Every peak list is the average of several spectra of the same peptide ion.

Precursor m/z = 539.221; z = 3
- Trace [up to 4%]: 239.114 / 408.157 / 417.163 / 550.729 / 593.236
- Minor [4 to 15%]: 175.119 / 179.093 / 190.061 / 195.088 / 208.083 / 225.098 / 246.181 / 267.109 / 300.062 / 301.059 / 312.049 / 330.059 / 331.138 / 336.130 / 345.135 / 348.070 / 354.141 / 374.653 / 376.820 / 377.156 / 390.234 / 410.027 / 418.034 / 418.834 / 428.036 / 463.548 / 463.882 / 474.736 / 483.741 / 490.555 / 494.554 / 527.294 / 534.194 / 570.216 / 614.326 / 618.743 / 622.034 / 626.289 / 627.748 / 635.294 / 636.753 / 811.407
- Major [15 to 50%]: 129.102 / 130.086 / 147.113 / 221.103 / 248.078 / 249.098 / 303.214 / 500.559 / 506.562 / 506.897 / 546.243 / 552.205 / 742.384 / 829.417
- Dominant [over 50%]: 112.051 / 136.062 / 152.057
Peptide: [+42.0106]-SHST[+79.9663]DHSGASHGSVK - 55%; or [+42.0106]-SHS[+79.9663]TDHSGASHGSVK - 30%; or [+42.0106]-SHSTDHS[+79.9663]GASHGSVK - 5%
Labelled peaks for the first candidate: y1 (147.113); y2 (246.181); y4 (390.234); y5 (527.294); y6 (614.326); y8 (742.384); y9 (829.417); y10++ (483.741); b2 (267.109); b3 (354.141); y1-H2O (129.102); y1-NH3 (130.086); y9-H2O (811.407); y10-H2O++ (474.736); y13-H3PO4++ (626.289); b2-H2O (249.098); b3-H2O (336.130); b5-H3PO4 (552.205); b6-H3PO4++ (345.135); b8-H3PO4++ (417.163); b12-H3PO4++ (593.236); b13-H3PO4++ (636.753); a2 (239.114); p-H3PO4+++ (506.562); p-H3PO4+++ 13C (506.897)

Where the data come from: Taxonomy: Escherichia coli. Ion dissociation was performed by HCD.